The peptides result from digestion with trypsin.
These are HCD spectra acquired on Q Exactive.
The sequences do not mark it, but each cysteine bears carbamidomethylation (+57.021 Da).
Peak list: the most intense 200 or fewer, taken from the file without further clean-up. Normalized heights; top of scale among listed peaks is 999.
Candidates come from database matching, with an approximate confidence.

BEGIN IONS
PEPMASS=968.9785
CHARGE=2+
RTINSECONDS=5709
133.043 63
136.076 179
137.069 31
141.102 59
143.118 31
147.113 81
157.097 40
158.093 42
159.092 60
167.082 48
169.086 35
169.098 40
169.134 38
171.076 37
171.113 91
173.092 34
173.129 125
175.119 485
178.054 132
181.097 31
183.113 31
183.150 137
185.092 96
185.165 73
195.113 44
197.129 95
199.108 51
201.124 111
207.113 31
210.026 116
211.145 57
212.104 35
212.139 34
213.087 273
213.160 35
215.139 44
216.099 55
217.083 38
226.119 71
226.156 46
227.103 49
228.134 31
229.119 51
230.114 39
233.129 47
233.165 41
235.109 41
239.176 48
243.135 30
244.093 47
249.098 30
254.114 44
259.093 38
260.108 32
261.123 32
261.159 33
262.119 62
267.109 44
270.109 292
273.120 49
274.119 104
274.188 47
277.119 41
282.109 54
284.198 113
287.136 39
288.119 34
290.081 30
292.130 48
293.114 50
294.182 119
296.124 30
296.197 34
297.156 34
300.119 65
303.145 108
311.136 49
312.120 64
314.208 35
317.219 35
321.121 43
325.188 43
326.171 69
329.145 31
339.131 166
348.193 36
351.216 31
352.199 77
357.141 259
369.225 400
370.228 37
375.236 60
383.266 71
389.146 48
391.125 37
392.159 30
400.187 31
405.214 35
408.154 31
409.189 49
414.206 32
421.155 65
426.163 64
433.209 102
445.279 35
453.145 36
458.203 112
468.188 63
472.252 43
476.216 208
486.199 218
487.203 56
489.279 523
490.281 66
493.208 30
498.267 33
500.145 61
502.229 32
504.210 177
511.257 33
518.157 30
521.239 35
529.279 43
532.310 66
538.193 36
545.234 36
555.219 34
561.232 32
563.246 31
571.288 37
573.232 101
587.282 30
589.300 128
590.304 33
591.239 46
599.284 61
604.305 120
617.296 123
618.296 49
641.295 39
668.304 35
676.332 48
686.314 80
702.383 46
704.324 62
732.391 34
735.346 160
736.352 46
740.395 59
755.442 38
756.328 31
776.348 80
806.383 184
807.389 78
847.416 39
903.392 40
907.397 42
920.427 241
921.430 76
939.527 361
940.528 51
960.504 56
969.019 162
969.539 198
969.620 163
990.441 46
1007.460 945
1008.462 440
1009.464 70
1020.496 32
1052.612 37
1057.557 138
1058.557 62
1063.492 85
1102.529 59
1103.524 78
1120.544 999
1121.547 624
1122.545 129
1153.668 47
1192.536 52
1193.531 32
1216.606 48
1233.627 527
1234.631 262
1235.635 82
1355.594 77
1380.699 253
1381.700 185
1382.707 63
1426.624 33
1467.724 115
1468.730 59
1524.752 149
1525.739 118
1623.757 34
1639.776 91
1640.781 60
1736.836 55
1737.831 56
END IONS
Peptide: LSPDGSFILSNAMDNTVR (very high)
Monoisotopic mass: 1935.9360 Da
Precursor mass error: +3.3 ppm
Share of listed intensity explained: 54%
Observed mass: 1935.942 Da
Peak annotations: {"157.097": "internal SP-CO", "158.093": "y1-NH3", "167.082": "internal SP-H2O", "173.129": "a2", "175.119": "y1", "183.113": "b2-H2O", "185.092": "internal SP", "201.124": "b2", "207.113": "internal SF-CO", "213.087": "internal PD", "216.099": "internal NT", "233.165": "internal FI-CO", "235.109": "internal SF", "261.159": "internal FI", "270.109": "internal PDG", "273.120": "internal SNA", "274.119": "internal GSF-H2O", "274.188": "y2", "282.109": "internal SPD-H2O", "292.130": "internal GSF", "296.197": "internal ILS-H2O", "300.119": "internal SPD", "314.208": "internal ILS", "348.193": "internal SFI", "357.141": "internal SPDG", "375.236": "y3", "405.214": "internal GSFI", "472.252": "y4-NH3", "489.279": "y4", "490.281": "y4 isotope", "504.210": "internal PDGSF", "587.282": "y5-NH3", "604.305": "y5", "617.296": "internal PDGSFI", "618.296": "internal PDGSFI isotope", "676.332": "a7", "686.314": "b7-H2O", "704.324": "b7", "735.346": "y6", "736.352": "y6 isotope", "806.383": "y7", "807.389": "y7 isotope", "903.392": "y8-NH3", "920.427": "y8", "921.430": "y8 isotope", "990.441": "y9-NH3", "1007.460": "y9", "1008.462": "y9 isotope", "1009.464": "y9 2nd isotope", "1102.529": "y10-H2O", "1103.524": "y10-NH3", "1120.544": "y10", "1121.547": "y10 isotope", "1122.545": "y10 2nd isotope", "1216.606": "y11-NH3", "1233.627": "y11", "1234.631": "y11 isotope", "1235.635": "y11 2nd isotope", "1380.699": "y12", "1381.700": "y12 isotope", "1382.707": "y12 2nd isotope", "1467.724": "y13", "1468.730": "y13 isotope", "1524.752": "y14", "1639.776": "y15", "1640.781": "y15 isotope", "1736.836": "y16", "1737.831": "y16 isotope"}